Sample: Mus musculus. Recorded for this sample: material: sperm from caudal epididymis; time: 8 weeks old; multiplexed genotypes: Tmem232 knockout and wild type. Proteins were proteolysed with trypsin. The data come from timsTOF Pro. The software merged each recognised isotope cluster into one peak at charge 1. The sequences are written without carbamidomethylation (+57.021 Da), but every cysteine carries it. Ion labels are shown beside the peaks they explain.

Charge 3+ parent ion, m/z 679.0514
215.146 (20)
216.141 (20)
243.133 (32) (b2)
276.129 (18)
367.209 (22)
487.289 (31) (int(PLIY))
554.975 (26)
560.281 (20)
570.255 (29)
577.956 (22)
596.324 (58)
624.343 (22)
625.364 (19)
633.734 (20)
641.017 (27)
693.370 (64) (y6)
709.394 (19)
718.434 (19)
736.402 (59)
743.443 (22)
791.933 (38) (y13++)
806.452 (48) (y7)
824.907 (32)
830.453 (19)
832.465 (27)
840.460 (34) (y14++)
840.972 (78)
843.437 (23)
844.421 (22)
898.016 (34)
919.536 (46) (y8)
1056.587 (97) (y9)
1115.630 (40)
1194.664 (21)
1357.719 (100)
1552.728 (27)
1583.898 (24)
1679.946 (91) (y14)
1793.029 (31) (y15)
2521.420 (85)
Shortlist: {"ELLPLIYHHLLQAGYVR": "fairly high, 90%"}
Modified residues: none; Cleavages seen: 7 of 16; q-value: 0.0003; Protein: Treacle protein (Tcof1, O08784); Position in protein: 9-25; Taxon: Mus musculus; Precursor neutral mass: 2034.132 Da